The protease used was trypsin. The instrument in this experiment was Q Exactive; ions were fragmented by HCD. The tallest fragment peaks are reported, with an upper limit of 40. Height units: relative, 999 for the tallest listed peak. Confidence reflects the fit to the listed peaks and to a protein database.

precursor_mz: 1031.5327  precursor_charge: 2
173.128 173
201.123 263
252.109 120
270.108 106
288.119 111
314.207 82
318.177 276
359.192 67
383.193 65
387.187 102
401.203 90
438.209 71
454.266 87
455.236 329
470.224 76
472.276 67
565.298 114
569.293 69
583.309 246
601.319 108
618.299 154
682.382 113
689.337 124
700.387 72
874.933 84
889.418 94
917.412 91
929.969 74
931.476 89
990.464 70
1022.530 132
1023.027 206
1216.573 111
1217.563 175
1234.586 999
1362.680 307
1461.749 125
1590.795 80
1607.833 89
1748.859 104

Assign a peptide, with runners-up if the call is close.
SLIGTEVKPFTAEAYHNGK - firm

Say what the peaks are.
173.128 a2, 201.123 b2, 252.109 HN internal, 270.108 GTE-H2O internal, 288.119 GTE internal, 314.207 b3, 318.177 y3, 387.187 GTEV internal, 401.203 IGTE internal, 438.209 y4-NH3, 454.266 b5-H2O, 455.236 y4, 472.276 b5, 583.309 b6-H2O, 601.319 b6, 618.299 y5, 682.382 b7-H2O, 689.337 y6, 700.387 b7, 874.933 y16++, 889.418 y8, 929.969 b17++, 931.476 y17++, 990.464 y9, 1022.530 p-H2O++, 1023.027 p-NH3++, 1216.573 y11-H2O, 1217.563 y11-NH3, 1234.586 y11, 1362.680 y12, 1461.749 y13, 1590.795 y14, 1607.833 b15, 1748.859 y16

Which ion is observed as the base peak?
m/z 1234.586 is identified as y11, representing the last 11 residues (PFTAEAYHNGK), charge 1+.